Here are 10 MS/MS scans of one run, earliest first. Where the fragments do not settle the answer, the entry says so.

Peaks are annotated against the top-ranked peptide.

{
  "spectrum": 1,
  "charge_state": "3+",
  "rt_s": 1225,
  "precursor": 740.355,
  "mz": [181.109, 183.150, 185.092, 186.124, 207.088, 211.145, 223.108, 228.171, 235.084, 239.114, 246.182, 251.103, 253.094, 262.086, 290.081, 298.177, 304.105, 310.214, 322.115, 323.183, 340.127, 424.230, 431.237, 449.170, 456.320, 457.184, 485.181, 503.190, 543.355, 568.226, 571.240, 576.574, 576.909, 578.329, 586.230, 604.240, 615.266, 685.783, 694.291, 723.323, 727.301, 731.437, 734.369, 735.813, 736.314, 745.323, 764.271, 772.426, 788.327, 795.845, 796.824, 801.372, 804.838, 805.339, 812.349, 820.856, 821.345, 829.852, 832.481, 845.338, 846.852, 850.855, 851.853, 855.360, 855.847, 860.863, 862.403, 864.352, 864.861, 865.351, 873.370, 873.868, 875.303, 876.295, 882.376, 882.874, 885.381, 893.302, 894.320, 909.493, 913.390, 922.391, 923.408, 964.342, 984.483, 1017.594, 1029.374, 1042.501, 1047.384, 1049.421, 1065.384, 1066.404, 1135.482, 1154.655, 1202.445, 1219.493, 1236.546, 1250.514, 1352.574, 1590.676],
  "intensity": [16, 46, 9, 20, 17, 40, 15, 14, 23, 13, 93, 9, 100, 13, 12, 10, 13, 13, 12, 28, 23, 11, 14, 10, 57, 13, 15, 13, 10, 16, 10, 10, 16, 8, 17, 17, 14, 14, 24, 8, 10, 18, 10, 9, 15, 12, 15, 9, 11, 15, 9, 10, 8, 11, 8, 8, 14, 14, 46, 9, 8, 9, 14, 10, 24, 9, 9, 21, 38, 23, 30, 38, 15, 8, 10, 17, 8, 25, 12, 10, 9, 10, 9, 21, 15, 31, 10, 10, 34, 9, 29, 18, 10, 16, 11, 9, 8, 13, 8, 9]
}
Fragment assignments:
  228.171 y2-H2O
  235.084 b2-NH3
  246.182 y2
  298.177 internal SPI
  310.214 internal PIV
  322.115 b3-NH3
  456.320 y4
  485.181 b4-NH3
  543.355 y5
  578.329 y10^2
  586.230 b5-NH3
  685.783 b11-NH3^2
  694.291 b11^2
  731.437 y7
  735.813 b12-H2O^2
  736.314 b12-NH3^2
  788.327 b13^2
  829.852 b14-H2O^2
  832.481 y8
  873.370 b15-H2O^2
  873.868 b15-NH3^2
  875.303 b7-NH3
  882.376 b15^2
  882.874 b15^2 M+1
  922.391 b16-NH3^2
  984.483 y17^2
  1047.384 b9-NH3
Peptide call: HNSYTC[+57.0215]EATHK[+58.0055]TSTSPIVK
Estimated probability: 0.35
Measured neutral mass: 2218.043 Da

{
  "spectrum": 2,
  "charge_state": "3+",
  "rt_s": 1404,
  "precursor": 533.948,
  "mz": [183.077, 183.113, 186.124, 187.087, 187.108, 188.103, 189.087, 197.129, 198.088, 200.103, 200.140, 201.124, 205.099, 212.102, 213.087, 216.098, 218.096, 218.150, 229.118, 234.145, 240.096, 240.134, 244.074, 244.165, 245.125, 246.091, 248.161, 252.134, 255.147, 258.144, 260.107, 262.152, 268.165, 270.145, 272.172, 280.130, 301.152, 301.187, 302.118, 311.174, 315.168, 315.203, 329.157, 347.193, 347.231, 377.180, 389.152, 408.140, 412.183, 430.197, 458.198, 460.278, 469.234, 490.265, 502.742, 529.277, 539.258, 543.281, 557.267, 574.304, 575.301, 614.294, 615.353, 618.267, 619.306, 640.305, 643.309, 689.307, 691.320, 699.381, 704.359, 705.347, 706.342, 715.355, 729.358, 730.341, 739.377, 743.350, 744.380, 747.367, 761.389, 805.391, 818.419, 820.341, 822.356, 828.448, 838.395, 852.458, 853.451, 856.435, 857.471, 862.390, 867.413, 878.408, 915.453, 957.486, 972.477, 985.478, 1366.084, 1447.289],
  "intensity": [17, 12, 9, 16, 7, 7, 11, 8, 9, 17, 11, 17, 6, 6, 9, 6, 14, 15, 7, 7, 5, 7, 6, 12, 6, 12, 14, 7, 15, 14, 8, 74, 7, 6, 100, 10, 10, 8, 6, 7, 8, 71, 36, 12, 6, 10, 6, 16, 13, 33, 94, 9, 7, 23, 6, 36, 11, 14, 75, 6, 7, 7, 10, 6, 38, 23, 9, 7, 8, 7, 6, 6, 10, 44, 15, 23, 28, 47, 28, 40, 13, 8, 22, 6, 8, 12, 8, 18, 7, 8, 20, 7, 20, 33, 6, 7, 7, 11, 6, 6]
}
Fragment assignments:
  200.140 y2-H2O
  201.124 y2-NH3
  218.150 y2
  315.203 y3
  329.157 b3
  412.183 internal EK[+57.0215]D-H2O
  430.197 internal EK[+57.0215]D
  458.198 b4
  529.277 a5
  539.258 b5-H2O
  543.281 internal IEK[+57.0215]D
  557.267 b5
  615.353 y5
  643.309 b10^2
  715.355 a6
  743.350 b6
  744.380 y6
  856.435 b7
  857.471 y7
  957.486 a8
  985.478 b8
Peptide call: RGDEVWIEK[+57.0215]DPAK
Estimated probability: 0.25
Competing matches: RGDEVWIEKD[+57.0215]PAK - 0.15
Measured neutral mass: 1598.822 Da

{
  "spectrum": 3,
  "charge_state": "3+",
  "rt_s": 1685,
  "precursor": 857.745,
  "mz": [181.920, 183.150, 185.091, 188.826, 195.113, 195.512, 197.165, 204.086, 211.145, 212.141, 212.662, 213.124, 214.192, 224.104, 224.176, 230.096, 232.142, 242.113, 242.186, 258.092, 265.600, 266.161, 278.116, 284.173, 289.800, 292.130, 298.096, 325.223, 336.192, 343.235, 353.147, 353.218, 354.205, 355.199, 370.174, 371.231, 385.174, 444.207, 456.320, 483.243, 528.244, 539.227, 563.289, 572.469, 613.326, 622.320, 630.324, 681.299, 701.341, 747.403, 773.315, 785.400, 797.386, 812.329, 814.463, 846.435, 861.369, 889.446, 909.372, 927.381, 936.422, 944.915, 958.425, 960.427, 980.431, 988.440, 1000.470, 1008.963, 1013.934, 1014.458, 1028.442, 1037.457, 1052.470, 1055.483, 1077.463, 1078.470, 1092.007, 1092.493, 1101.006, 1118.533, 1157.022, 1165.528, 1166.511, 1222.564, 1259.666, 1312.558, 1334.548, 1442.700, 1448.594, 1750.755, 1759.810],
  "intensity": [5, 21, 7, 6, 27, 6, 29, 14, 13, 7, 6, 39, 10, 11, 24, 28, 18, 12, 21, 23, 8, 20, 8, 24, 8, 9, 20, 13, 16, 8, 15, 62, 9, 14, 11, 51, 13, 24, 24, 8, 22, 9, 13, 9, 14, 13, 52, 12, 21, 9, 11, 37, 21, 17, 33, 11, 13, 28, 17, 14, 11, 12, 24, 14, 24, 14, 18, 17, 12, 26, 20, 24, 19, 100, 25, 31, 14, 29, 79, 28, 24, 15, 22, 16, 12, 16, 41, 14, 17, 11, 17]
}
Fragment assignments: none
Peptide call: unknown
Measured neutral mass: 2570.213 Da

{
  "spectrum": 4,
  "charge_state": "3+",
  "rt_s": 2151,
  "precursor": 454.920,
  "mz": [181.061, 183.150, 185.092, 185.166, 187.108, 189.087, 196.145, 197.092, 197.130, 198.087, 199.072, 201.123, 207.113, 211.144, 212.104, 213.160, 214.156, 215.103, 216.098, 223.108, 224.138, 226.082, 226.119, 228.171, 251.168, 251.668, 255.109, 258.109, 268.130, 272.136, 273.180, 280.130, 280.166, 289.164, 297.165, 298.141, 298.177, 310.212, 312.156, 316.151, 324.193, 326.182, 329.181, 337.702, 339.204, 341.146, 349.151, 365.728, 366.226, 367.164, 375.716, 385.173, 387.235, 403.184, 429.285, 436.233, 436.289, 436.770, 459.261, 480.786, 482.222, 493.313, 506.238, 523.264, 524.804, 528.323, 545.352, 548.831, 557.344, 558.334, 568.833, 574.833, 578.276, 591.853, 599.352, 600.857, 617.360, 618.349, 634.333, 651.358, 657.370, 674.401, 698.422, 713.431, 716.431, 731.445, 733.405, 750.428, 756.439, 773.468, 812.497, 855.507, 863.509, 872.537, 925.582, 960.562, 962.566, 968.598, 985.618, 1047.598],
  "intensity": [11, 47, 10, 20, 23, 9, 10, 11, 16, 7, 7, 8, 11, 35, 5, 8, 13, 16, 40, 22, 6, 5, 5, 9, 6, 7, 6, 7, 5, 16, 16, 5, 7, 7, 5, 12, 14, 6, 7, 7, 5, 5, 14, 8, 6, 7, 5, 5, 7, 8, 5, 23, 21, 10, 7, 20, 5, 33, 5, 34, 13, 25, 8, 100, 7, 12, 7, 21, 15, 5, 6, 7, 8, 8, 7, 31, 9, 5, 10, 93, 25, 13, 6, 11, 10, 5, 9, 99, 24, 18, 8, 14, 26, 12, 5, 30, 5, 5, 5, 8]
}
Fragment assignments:
  183.150 internal PI-CO
  185.092 internal SP
  185.166 internal IV-CO
  187.108 a2
  189.087 internal ST
  197.092 b2-H2O
  211.144 internal PI
  213.160 internal IV
  215.103 b2
  228.171 internal VK
  272.136 y2-NH3
  280.166 internal SPI-H2O
  289.164 y2
  298.141 b3-H2O
  298.177 internal SPI
  310.212 internal PIV
  316.151 b3
  326.182 y5^2
  349.151 internal SFN
  375.716 y6^2
  385.173 b4-H2O
  403.184 b4
  436.233 y3
  480.786 y8^2
  482.222 b5-H2O
  506.238 y4-NH3
  523.264 y4
  574.833 y10^2
  618.349 y11^2
  634.333 y5-NH3
  651.358 y5
  733.405 y6-NH3
  750.428 y6
  863.509 y7
  960.562 y8
  1047.598 y9
Peptide call: [+26.0157]-TSTSPIVKSFNR
Estimated probability: 0.80
Measured neutral mass: 1361.738 Da

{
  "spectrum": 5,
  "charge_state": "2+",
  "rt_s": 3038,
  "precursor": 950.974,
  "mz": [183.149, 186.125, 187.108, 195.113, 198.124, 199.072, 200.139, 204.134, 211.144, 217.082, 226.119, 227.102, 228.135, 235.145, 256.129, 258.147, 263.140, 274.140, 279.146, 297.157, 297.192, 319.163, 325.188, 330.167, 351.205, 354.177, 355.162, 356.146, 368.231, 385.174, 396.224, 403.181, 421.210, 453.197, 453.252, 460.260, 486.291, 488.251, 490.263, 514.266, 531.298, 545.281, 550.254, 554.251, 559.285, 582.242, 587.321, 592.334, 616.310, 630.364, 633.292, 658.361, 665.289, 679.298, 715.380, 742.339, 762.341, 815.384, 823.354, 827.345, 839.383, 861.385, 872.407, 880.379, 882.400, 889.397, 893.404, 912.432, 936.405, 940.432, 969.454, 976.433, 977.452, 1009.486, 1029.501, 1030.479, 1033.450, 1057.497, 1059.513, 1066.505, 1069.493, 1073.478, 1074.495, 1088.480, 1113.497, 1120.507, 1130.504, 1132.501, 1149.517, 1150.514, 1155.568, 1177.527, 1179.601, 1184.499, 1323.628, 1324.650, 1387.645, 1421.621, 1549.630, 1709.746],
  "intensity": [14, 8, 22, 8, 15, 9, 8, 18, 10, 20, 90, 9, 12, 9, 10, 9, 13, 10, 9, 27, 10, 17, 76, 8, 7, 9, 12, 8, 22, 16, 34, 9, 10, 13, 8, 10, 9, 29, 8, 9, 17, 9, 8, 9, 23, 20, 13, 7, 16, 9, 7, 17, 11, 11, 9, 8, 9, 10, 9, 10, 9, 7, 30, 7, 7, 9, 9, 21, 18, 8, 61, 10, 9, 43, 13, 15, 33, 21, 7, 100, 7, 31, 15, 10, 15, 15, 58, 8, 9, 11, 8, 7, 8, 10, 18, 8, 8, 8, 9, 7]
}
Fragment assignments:
  186.125 y1-H2O
  187.108 y1-NH3
  204.134 y1
  279.146 b3-H2O
  297.157 b3
  368.231 a4
  396.224 b4
  559.285 b5
  630.364 a6
  658.361 b6
  936.405 y7
  969.454 y8-CH4SO
  1033.450 y8
  1066.505 y9-CH4SO
  1130.504 y9
  1324.650 y11-H2O
Peptide call: APQVYVLPPPEEEM[+15.9949]TK[+57.0215]
Estimated probability: 0.40
Measured neutral mass: 1899.933 Da

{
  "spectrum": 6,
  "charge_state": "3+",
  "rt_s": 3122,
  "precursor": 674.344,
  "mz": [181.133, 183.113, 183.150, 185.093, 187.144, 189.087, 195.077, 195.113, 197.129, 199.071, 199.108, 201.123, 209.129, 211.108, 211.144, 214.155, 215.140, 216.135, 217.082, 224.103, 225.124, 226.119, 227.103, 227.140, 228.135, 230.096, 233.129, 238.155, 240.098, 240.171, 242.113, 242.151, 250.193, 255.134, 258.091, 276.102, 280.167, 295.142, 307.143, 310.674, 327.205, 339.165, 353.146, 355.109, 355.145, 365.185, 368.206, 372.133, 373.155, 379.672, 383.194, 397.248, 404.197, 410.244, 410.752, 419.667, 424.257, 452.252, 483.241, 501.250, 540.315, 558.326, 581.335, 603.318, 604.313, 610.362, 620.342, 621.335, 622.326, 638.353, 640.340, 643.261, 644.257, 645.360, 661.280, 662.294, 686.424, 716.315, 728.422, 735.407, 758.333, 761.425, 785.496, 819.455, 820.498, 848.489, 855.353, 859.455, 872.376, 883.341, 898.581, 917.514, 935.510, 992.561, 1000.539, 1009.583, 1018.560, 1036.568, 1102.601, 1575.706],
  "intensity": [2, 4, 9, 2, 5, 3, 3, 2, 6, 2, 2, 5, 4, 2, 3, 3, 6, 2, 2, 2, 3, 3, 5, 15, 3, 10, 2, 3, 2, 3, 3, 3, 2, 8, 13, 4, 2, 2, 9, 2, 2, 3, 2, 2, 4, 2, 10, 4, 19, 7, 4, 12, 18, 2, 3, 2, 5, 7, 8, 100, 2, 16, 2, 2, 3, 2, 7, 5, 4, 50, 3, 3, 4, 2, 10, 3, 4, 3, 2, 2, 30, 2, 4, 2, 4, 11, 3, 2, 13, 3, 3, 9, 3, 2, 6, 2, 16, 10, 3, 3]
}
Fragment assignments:
  183.113 internal IS-H2O
  183.150 internal PI-CO
  185.093 internal PS
  187.144 internal TI-CO
  189.087 internal ST
  195.113 internal PP
  197.129 internal TI-H2O
  199.108 internal EP-CO
  201.123 internal IS
  211.144 internal PI
  215.140 internal TI
  224.103 internal PSG-H2O
  227.103 internal EP
  228.135 internal IN
  230.096 internal PC[+57.0215]-CO
  242.113 internal PSG
  250.193 b2-H2O
  258.091 internal PC[+57.0215]
  307.143 y2
  310.674 b6-H2O^2
  339.165 internal PSGP
  355.145 internal PC[+57.0215]P
  368.206 b7^2
  372.133 internal NPC[+57.0215]
  379.672 y6^2
  397.248 b3
  404.197 y3
  452.252 internal PSGPI
  483.241 y4-H2O
  501.250 y4
  581.335 b5
  620.342 b6-H2O
  638.353 b6
  644.257 y5-NH3
  661.280 y5
  735.407 b7
  758.333 y6
  820.498 a8
  848.489 b8
  855.353 y7-NH3
  872.376 y7
  917.514 b9-H2O
  1018.560 b10-H2O
  1036.568 b10
Peptide call: [+26.0157]-KLEPSGPISTINPC[+57.0215]PPC[+57.0215]K
Estimated probability: 0.90
Mods: an acetaldehyde adduct on the N-terminus, carbamidomethylation on C14 and carbamidomethylation on C17
Theoretical neutral mass: 2020.0122 Da
Matched intensity: 68%
Measured neutral mass: 2020.010 Da

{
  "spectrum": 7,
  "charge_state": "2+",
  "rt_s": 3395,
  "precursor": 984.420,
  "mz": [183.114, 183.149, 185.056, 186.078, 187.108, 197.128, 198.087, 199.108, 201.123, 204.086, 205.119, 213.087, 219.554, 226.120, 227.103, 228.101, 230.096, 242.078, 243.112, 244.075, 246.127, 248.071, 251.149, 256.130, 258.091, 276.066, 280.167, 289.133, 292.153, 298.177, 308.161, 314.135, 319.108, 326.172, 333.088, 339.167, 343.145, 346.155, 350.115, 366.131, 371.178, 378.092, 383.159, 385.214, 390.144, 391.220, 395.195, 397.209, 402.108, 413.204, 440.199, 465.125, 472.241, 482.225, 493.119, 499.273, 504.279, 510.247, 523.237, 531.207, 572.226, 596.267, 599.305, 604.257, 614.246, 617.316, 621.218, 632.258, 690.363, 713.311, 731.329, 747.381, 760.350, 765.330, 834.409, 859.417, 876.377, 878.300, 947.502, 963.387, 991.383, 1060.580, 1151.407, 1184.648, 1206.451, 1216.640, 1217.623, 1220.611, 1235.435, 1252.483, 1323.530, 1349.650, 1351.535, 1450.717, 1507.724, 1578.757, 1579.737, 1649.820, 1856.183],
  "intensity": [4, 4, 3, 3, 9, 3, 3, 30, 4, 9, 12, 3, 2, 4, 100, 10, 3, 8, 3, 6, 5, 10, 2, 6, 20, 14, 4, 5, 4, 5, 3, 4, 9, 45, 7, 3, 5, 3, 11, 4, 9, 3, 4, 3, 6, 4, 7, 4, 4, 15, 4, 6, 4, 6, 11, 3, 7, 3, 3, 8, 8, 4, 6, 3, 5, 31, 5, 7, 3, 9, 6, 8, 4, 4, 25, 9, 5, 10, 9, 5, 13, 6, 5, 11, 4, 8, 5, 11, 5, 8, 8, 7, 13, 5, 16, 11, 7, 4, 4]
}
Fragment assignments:
  187.108 y2-H2O
  205.119 y2
  248.071 a2
  276.066 b2
  292.153 y3
  333.088 b3
  391.220 y4
  465.125 a4
  493.119 b4
  599.305 y6-H2O
  617.316 y6
  621.218 b5
  878.300 b7
  963.387 a8
  991.383 b8
  1151.407 b9
  1235.435 b10-NH3
  1323.530 a11
  1351.535 b11
Peptide call: DC[+57.0215]GC[+57.0215]KPC[+57.0215]IC[+57.0215]TVPEVSSV
Estimated probability: 0.99
Mods: carbamidomethylation on C2, carbamidomethylation on C4, carbamidomethylation on C7 and carbamidomethylation on C9
Theoretical neutral mass: 1966.8257 Da
Matched intensity: 22%
Measured neutral mass: 1966.825 Da
Cleavage: one end was not made by the enzyme

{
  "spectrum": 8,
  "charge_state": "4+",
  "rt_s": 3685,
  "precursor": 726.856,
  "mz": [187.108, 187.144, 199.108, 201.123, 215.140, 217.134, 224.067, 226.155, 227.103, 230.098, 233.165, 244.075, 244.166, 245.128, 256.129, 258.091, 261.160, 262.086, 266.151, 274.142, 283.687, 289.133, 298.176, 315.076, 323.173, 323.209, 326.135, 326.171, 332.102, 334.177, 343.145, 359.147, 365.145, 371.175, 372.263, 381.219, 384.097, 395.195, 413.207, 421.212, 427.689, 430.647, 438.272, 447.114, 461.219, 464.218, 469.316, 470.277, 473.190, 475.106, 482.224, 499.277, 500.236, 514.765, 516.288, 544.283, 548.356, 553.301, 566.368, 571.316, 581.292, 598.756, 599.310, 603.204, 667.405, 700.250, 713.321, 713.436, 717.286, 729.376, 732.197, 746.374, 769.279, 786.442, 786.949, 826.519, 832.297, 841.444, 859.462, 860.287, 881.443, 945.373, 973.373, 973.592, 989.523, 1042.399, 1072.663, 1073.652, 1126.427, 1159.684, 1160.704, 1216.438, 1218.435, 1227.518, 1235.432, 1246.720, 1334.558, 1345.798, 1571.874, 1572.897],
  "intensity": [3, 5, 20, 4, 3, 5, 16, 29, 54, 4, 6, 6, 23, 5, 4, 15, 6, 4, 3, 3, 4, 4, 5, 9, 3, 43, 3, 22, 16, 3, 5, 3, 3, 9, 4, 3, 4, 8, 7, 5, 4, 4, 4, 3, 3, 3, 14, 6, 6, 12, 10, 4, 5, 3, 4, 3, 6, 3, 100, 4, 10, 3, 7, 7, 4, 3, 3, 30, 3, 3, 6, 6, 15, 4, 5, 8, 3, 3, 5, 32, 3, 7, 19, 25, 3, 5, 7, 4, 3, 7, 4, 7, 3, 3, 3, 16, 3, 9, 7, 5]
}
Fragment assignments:
  226.155 y2-H2O
  244.166 y2
  256.129 internal VSS-H2O
  274.142 internal VSS
  283.687 y5^2
  298.176 internal TVP
  315.076 b3
  323.209 internal PPK
  326.171 internal VPE
  334.177 internal SVF
  371.175 internal PC[+57.0215]I
  372.263 y3
  413.207 internal PEVS
  421.212 internal SSVF
  430.647 b7^2
  447.114 a4
  469.316 y4
  470.277 internal FPPK
  475.106 b4
  500.236 internal PEVSS
  566.368 y5
  603.204 b5
  700.250 b6
  713.436 y6
  786.442 y14^2
  786.949 y14^2 M+1
  826.519 y7
  832.297 a7
  860.287 b7
  945.373 a8
  973.373 b8
  973.592 y8
  1072.663 y9
  1159.684 y10
  1216.438 b10-H2O
  1246.720 y11
  1345.798 y12
  1571.874 y14
Peptide call: D[-18.0106]C[+57.0215]GC[+57.0215]KPC[+57.0215]IC[+57.0215]TVPEVSSVFIFPPKPK
Estimated probability: 0.90
Mods: dehydration on D1, carbamidomethylation on C2, carbamidomethylation on C4, carbamidomethylation on C7 and carbamidomethylation on C9
Theoretical neutral mass: 2903.3842 Da
Matched intensity: 58%
Measured neutral mass: 2903.395 Da

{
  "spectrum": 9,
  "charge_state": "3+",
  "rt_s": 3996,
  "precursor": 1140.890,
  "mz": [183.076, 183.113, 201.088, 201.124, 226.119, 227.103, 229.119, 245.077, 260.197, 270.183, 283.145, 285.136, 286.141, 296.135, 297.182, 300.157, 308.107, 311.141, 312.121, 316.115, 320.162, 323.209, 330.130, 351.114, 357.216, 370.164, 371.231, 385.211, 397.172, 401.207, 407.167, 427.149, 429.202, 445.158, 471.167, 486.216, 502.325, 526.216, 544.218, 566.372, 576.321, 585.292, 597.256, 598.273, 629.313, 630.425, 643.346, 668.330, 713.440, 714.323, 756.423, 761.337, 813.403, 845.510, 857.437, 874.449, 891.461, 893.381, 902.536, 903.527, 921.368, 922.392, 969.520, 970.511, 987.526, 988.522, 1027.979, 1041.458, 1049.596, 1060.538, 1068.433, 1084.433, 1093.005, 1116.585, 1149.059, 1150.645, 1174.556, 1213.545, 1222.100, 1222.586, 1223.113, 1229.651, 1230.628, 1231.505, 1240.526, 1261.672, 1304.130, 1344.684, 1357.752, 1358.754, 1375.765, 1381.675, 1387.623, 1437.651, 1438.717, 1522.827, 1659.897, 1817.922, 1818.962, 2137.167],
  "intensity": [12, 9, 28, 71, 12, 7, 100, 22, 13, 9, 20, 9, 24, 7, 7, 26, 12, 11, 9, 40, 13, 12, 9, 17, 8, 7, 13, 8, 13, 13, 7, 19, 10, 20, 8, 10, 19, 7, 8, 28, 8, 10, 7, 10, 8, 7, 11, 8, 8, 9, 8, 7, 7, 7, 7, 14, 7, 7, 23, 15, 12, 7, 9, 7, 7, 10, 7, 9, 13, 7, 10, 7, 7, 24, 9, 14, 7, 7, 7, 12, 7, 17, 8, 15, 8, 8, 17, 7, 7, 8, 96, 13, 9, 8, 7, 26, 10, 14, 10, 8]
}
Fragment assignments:
  201.124 a2
  229.119 b2
  260.197 y2
  270.183 internal LGV
  286.141 internal DLG
  296.135 internal ASH
  300.157 b3
  312.121 internal EAE-H2O
  316.115 internal AED
  320.162 internal GVY
  330.130 internal EAE
  371.231 y3-H2O
  385.211 internal DLGV
  429.202 b4
  445.158 internal EAED
  471.167 internal YC[+57.0215]F
  502.325 y4
  526.216 b5-H2O
  544.218 b5
  630.425 y5
  714.323 b7
  813.403 b8
  845.510 y8
  902.536 y9
  987.526 y18^2
  1049.596 y10
  1150.645 y11
  1304.130 y22^2
  1344.684 y23-H2O^2
  1438.717 y25^2
Peptide call: VEAEDLGVYYC[+57.0215]FQASHFPRTFGGGTKLEIK picked at isotope +1
Estimated probability: 0.80
Competing matches: VEAEDLGVYYC[+57.0215]FQ[+0.9840]ASHFPRTFGGGTKLEIK - 0.10
Measured neutral mass: 3419.648 Da (M+1 peak)

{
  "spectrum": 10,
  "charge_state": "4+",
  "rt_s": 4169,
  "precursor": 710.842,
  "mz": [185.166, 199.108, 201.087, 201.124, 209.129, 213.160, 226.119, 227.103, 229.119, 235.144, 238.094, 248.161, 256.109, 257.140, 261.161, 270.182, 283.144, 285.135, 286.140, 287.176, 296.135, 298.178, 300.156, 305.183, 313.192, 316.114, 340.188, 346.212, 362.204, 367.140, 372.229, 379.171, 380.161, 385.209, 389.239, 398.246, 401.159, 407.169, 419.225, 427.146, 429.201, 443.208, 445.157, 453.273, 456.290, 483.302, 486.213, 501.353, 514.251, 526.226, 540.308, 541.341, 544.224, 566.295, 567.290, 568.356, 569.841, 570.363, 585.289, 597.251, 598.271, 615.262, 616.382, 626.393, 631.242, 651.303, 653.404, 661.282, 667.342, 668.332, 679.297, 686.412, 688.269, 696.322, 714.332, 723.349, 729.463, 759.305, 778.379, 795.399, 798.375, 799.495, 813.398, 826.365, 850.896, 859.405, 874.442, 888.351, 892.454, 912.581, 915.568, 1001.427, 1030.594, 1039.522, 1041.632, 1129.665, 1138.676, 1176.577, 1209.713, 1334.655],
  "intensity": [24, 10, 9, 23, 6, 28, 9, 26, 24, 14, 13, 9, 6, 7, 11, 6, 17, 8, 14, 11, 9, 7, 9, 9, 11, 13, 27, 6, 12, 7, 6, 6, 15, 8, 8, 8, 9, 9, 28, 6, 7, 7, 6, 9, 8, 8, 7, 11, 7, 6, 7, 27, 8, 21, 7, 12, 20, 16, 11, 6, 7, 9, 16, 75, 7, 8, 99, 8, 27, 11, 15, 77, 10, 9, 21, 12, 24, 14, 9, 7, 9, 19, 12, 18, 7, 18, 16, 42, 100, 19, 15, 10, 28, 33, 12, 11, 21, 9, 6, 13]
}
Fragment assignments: none
Peptide call: no peptide assigned
Measured neutral mass: 2839.339 Da

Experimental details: The protein sample was treated with trypsin for digestion. Measured on Q Exactive (HCD).